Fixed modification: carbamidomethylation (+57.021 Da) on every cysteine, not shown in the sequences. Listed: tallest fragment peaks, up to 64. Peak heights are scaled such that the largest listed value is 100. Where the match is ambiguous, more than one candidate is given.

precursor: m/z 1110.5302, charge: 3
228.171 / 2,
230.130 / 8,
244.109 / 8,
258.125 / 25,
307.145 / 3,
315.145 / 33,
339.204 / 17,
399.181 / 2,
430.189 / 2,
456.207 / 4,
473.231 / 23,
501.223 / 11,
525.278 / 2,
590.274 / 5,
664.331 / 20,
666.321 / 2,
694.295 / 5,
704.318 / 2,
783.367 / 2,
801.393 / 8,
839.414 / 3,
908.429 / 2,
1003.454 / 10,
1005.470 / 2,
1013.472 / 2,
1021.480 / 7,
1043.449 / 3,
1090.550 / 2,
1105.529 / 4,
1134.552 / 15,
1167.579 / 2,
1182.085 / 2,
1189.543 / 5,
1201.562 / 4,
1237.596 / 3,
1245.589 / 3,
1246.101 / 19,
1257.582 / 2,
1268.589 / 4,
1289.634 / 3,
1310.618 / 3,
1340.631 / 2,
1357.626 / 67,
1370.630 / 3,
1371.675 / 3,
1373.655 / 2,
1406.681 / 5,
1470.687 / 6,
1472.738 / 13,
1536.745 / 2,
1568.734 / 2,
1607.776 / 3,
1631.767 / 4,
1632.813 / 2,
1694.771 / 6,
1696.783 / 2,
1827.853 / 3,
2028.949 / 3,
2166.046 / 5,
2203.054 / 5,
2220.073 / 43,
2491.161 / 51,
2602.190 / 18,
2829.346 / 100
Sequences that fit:
1. AWGWPIQPNTEQNLSHLPAWSDHPVSQYA, probability 90%
PTMs: none
Elemental formula: C153H213N41O44
Calculated mass: 3328.5690 Da
Explained intensity: 75%
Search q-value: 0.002
Order not fixed by the main ion series: A1-W2, P5-Q7, P8-L14, P18-A19, S21-D22, P24-A29
Labelled peaks: y25 = 2829.35, y12 = 1357.63, y22 = 2491.16, b3 = 315.15, b2 = 258.13, a4 = 473.23, y6 = 664.33, y22^2+ = 1246.10, y23-NH3 = 2602.19, internal PIQ = 339.20, b10-NH3 = 1134.55, b4 = 501.22, y9 = 1003.45, y7 = 801.39, internal WG = 244.11, a2 = 230.13, y15 = 1694.77, y13 = 1470.69, y10 = 1189.54, internal PAWSDH = 694.30, y25-NH3^2+ = 1406.68, b7 = 839.41, y22-NH3^2+ = 1237.60, y14 = 1607.78, internal WGW = 430.19, y27^2+ = 1536.75, y7-H2O = 783.37, b24-NH3^2+ = 1373.66

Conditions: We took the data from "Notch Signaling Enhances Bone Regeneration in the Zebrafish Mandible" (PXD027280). The sample is from Danio rerio. The study asks how Notch signaling affects bone regeneration after mandibular injury in zebrafish, using pharmacological Notch inhibition and conditional transgenic Notch stimulation. Proteomics of the regenerating mandible tissue was used to examine how Notch shapes the metabolic landscape of the callus. Sample details: material: regenerating mandible tissue. Enzyme used for proteolysis: trypsin. Instrument of acquisition: Q Exactive HF. Fragments with a clear isotope pattern were recalculated as singly charged ions.